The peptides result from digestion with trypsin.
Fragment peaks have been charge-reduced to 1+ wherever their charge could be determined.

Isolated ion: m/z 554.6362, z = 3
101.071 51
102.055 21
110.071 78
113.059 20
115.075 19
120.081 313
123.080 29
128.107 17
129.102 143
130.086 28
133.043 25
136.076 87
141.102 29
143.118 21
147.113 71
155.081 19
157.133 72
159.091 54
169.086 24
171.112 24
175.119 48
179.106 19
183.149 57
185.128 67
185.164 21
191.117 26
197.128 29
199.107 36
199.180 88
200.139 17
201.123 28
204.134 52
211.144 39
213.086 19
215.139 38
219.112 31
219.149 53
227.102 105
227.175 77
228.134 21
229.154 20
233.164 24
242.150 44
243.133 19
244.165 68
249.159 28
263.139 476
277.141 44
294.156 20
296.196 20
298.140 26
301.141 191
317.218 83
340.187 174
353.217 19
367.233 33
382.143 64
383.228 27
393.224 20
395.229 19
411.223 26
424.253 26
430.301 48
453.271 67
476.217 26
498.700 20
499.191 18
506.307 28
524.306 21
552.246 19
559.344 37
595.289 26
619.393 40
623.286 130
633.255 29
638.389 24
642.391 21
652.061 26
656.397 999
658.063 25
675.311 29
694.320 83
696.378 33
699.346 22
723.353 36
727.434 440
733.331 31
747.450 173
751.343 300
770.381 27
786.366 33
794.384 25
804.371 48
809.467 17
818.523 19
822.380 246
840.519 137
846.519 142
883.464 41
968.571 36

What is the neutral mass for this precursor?
1660.887 Da, which is the difference m/z − 1.00728 multiplied by 3.

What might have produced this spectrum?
{"FAM[Dioxidation]LGAAGAIAPEILGK": 0.90}

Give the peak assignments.
102.055: E immonium | 120.081: F immonium | 129.102: y1-H2O | 130.086: y1-NH3 | 143.118: LG-CO internal | 147.113: y1 | 157.133: AI-CO internal | 171.112: LG internal | 185.128: AI internal | 191.117: a2 | 199.107: PE-CO internal | 199.180: IL-CO internal | 204.134: y2 | 215.139: EI-CO internal | 219.112: b2 | 227.102: PE internal | 227.175: IL internal | 242.150: LGA internal | 243.133: EI internal | 298.140: APE internal | 317.218: y3 | 340.187: PEI internal | 353.217: AIAP internal | 382.143: b3 | 411.223: IAPE internal | 430.301: y4 | 453.271: PEIL internal | 552.246: b5 | 559.344: y5 | 595.289: a6 | 623.286: b6 | 638.389: y6-H2O | 656.397: y6 | 694.320: b7 | 723.353: a8 | 727.434: y7 | 733.331: b8-H2O | 751.343: b8 | 794.384: a9 | 804.371: b9-H2O | 822.380: b9 | 840.519: y8 | 968.571: y10

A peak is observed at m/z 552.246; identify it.
The peak at m/z 552.246 is b5: the first 5 residues (FAMLG), charge 1+.

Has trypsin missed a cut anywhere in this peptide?
No site was missed.

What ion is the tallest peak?
The signal at m/z 656.397 corresponds to y6, namely the last 6 residues (PEILGK), charge 1+.